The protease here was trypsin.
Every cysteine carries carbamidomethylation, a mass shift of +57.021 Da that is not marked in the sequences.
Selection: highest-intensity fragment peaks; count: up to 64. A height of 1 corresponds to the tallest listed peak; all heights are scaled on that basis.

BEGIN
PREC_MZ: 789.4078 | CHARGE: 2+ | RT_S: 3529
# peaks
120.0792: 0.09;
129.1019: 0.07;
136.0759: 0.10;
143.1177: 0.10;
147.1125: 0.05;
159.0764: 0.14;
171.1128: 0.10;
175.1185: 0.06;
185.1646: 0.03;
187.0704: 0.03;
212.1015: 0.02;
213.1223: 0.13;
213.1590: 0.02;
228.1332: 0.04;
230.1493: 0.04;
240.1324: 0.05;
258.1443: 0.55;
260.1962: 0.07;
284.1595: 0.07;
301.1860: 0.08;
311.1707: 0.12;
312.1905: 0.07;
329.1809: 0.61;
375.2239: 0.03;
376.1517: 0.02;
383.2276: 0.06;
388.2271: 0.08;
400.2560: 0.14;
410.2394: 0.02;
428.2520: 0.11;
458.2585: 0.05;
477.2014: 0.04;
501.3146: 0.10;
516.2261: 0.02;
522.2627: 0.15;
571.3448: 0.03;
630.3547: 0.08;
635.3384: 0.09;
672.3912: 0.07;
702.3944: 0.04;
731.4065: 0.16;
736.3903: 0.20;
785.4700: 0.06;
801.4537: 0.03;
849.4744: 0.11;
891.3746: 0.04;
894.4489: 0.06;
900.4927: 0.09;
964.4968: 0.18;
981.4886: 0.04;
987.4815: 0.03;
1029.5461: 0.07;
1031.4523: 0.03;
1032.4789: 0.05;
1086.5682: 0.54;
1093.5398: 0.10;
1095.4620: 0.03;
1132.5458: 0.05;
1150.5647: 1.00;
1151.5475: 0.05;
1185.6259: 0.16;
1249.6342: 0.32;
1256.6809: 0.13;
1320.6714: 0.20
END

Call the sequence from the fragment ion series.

The 2+ precursor ion, m/z 789.4078, has neutral mass 1576.801 Da.

y ladder, starting at 19.018 for water plus a proton, read from the C-terminus:
y1 147.1125: +128.0947 = K
y2 260.1962: +113.0837 = L/I
y3 375.2239: +115.0277 = D
y4 522.2627: +147.0388 = M(+15.99)
y5 635.3384: +113.0757 = L/I
y6 736.3903: +101.0519 = T
y7 849.4744: +113.0841 = L/I
y8 964.4968: +115.0224 = D
y9 1093.5398: +129.0430 = E
y10 1150.5647: +57.0249 = G
y11 1249.6342: +99.0695 = V
y12 1320.6714: +71.0372 = A
Step from the final y ion to the whole peptide (MH+): 257.14 = a gap consistent with E + K, or R + T

Here is the b series, read from the N-terminus and starting from a proton (1.007):
b2 159.0764: +158.0691 = a gap consistent with A + S, or G + T
b3 258.1443: +99.0679 = V
b4 329.1809: +71.0366 = A
b5 428.2520: +99.0711 = V

Reading, N- to C-terminus: [158.0691]VAVGEDLTLM[Oxidation]DLK (unresolved stretches are given as masses). Each L may be isoleucine.

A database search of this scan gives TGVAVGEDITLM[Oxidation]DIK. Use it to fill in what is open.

158.0691: TG, 158.069 by calculation
The peptide's calculated mass is 1576.802 Da.

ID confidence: 0.99
Fragment assignments: 129.1019 (y(1)-H2O), 143.1177 (internal VA-CO), 147.1125 (y(1)), 159.0764 (b(2)), 171.1128 (internal VA), 187.0704 (internal GE), 228.1332 (internal GVA), 230.1493 (a(3)), 240.1324 (b(3)-H2O), 258.1443 (b(3)), 260.1962 (y(2)), 301.1860 (a(4)), 311.1707 (b(4)-H2O), 329.1809 (b(4)), 375.2239 (y(3)), 376.1517 (internal LM[Oxidation]D), 400.2560 (a(5)), 410.2394 (b(5)-H2O), 428.2520 (b(5)), 458.2585 (y(4)-CH4SO), 477.2014 (internal TLM[Oxidation]D), 522.2627 (y(4)), 571.3448 (y(5)-CH4SO), 635.3384 (y(5)), 672.3912 (y(6)-CH4SO), 736.3903 (y(6)), 849.4744 (y(7)), 964.4968 (y(8)), 1029.5461 (y(9)-CH4SO), 1086.5682 (y(10)-CH4SO), 1093.5398 (y(9)), 1132.5458 (y(10)-H2O), 1150.5647 (y(10)), 1249.6342 (y(11)), 1320.6714 (y(12))